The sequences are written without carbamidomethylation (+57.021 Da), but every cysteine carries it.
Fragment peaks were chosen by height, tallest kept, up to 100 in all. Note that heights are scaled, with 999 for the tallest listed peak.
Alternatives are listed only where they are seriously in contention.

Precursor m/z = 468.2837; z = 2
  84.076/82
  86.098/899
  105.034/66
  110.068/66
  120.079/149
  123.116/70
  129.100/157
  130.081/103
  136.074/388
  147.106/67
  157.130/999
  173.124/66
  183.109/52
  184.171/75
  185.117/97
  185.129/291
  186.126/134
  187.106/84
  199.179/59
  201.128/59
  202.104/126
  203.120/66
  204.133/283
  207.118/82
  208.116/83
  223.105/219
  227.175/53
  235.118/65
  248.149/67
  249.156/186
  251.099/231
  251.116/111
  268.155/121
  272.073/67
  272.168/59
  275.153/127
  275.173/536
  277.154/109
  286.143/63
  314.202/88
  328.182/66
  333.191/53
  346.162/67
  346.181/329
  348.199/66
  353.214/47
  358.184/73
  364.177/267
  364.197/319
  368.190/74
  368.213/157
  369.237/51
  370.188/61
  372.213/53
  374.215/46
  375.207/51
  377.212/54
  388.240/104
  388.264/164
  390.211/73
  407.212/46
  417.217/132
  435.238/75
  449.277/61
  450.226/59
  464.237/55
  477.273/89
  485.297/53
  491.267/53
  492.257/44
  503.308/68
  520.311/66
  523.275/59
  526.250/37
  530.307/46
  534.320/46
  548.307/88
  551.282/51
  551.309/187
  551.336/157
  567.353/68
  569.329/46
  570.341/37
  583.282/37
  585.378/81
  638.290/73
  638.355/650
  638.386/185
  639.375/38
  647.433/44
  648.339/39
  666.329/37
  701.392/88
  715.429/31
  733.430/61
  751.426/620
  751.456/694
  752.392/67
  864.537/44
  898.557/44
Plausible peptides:
1. AILSYLAGK - medium
2. AILSYIAGK - very low
The sequence fits with Ile and with Leu.
Peaks accounted for (top candidate): 204.133 y_2, 275.173 y_3, 388.264 y_4, 551.309 y_5, 638.355 y_6, 751.426 y_7, 864.537 y_8, 185.129 b_2, 548.307 b_5, 129.100 y_1-H2O, 186.126 y_2-H2O, 187.106 y_2-NH3, 733.430 y_7-H2O, 530.307 b_5-H2O, 157.130 a_2, 520.311 a_5, 199.179 internal-IL-CO, 201.128 internal-LS, 223.105 internal-SY-CO, 227.175 internal-IL, 249.156 internal-YL-CO, 251.099 internal-SY, 277.154 internal-YL, 477.273 internal-ILSY, 86.098 immonium L/I, 136.074 immonium Y

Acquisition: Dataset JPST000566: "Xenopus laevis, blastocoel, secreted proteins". The analysed material came from Xenopus laevis. Proteins were proteolysed with trypsin.